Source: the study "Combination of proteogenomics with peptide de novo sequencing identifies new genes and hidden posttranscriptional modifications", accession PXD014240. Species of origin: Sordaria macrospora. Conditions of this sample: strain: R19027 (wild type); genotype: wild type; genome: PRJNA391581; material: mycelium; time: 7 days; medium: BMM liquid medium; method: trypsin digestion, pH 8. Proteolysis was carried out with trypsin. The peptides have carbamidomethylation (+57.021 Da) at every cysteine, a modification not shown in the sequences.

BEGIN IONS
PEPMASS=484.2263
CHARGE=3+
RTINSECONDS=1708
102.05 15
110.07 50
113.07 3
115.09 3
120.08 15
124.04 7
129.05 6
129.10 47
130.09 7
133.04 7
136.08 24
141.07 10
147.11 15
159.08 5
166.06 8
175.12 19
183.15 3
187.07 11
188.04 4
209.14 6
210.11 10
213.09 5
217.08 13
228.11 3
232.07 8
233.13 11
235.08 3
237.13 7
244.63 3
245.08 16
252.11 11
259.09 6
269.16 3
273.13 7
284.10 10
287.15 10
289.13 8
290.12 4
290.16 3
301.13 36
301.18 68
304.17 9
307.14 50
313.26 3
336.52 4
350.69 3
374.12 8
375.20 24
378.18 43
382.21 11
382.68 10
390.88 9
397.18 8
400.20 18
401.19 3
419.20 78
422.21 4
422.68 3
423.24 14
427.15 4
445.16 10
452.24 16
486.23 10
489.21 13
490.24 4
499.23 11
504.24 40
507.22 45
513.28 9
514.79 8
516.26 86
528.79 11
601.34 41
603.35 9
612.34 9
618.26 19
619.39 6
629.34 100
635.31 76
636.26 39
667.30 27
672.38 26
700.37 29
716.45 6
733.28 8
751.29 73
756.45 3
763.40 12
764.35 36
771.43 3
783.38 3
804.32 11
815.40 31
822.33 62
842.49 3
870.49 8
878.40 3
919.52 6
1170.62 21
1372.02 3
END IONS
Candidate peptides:
1. FRDPLADEEACK (confident)
Chemical formula: C61H95N17O22S | Calculated mass: 1449.6558 Da | Intensity explained: 57% | Cleavages seen: 10 of 11 | From protein: 1,3-beta-glucanosyltransferase (SMACR_05105, A0A8S8ZMX4) | Protein positions: 63-74 | Organism: Sordaria macrospora
Peak annotations: 102.05 (imm. E), 120.08 (imm. F), 129.10 (y1-H2O), 130.09 (y1-NH3), 133.04 (imm. C(cam)), 147.11 (y1), 159.08 (int. AD-CO), 187.07 (int. AD), 210.11 (b3++), 213.09 (int. DP), 217.08 (int. DE-CO), 232.07 (int. AC), 245.08 (int. DE), 259.09 (int. EE), 287.15 (b2-NH3), 289.13 (y2-H2O), 290.12 (y2-NH3), 304.17 (b2), 307.14 (y2), 350.69 (b6++), 374.12 (int. DEE), 378.18 (y3), 401.19 (b3-H2O), 419.20 (b3), 445.16 (int. ADEE), 489.21 (y4-H2O), 499.23 (b4-NH3), 507.22 (y4), 516.26 (b4), 601.34 (a5), 618.26 (y5-H2O), 629.34 (b5), 636.26 (y5), 672.38 (a6), 700.37 (b6), 733.28 (y6-H2O), 751.29 (y6), 804.32 (y7-H2O), 815.40 (b7), 822.33 (y7)
Likely also present: YHVLVHGLHNPYEAER (4+), giving 175.12 (y1), 301.13 (b2), 375.20 (y3), 400.20 (b3), 504.24 (y4), 513.28 (b4), 667.30 (y5), 764.35 (y6), 878.40 (y7), 1170.62 (b10)